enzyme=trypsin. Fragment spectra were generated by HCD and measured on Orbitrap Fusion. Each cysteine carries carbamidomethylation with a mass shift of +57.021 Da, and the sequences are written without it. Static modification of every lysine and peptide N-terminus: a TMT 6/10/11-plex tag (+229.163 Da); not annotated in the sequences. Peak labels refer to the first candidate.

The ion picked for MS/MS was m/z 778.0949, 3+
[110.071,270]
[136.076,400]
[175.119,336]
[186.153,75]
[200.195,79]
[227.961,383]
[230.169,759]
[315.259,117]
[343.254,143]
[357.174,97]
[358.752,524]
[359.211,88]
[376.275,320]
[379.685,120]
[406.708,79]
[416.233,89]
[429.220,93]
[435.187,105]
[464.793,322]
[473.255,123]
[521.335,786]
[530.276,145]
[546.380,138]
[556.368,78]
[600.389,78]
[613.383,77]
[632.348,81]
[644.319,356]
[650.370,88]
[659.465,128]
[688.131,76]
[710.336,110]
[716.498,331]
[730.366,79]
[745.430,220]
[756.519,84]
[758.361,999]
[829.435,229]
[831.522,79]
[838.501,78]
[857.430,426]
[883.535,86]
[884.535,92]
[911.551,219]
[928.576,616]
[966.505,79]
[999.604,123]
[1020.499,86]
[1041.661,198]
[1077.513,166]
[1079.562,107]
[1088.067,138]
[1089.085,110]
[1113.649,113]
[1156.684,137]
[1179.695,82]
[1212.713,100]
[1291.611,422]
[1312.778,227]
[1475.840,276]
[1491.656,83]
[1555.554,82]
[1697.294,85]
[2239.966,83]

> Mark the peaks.
136.076  Y immonium
175.119  y1
230.169  tag ion
358.752  y4++
359.211  b1
416.233  b2
435.187  internal-YGVD
464.793  y6++
473.255  b3
521.335  y7++
530.276  b4
644.319  b5
716.498  y4
730.366  a6
758.361  b6
829.435  a7
831.522  y5
857.430  b7
911.551  y6-NH3
928.576  y6
1020.499  b8
1041.661  y7
1077.513  b9
1156.684  y8
1291.611  b11
1312.778  y10
1475.840  y11

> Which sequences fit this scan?
1. EGGGNNVYGVDIPDALKR	secure, 99%

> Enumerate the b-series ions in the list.
b1, b2, b3, b4, b5, b6, b7, b8, b9 and b11.

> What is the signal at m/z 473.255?
m/z 473.255: b3, the first 3 residues (EGG), charge 1+.

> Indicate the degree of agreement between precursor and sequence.
Expected m/z 778.0936; deviation +1.7 ppm.